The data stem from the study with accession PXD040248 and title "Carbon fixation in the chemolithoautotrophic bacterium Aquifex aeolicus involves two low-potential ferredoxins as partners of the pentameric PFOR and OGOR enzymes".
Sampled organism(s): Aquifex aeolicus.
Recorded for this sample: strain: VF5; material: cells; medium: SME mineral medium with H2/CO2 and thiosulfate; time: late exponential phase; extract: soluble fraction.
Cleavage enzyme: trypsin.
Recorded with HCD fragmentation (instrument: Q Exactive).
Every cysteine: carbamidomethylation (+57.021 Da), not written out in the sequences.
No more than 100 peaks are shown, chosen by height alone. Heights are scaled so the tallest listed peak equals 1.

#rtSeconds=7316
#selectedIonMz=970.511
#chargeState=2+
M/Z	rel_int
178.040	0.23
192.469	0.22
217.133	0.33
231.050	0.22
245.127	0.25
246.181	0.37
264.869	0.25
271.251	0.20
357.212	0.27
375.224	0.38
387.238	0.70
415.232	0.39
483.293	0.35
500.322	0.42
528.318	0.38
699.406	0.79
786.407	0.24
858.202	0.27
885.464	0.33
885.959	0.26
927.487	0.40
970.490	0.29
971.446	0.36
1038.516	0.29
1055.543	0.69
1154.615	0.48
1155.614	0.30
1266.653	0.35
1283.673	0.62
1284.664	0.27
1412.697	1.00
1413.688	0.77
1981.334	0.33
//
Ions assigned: [(217.133, "internal PF-CO"), (245.127, "internal PF"), (246.181, "y2"), (357.212, "y3-H2O"), (375.224, "y3"), (387.238, "a4"), (415.232, "b4"), (500.322, "a5"), (528.318, "b5"), (699.406, "y6"), (786.407, "b7"), (885.464, "b8"), (927.487, "y8"), (1038.516, "y9-NH3"), (1055.543, "y9"), (1154.615, "y10"), (1155.614, "y10 isotope"), (1266.653, "y11-NH3"), (1283.673, "y11"), (1412.697, "y12"), (1413.688, "y12 isotope")]
Possible identities:
#1 LGPFIEEVQNNPNIEVK [99%]
PTMs: none
Chemical formula: C87H138N22O28
Matched intensity: 75%
Bonds covered: 9 of 16
Protein: Heterodisulfide reductase subunit A (hdrA, O66715)
Protein positions: 60-76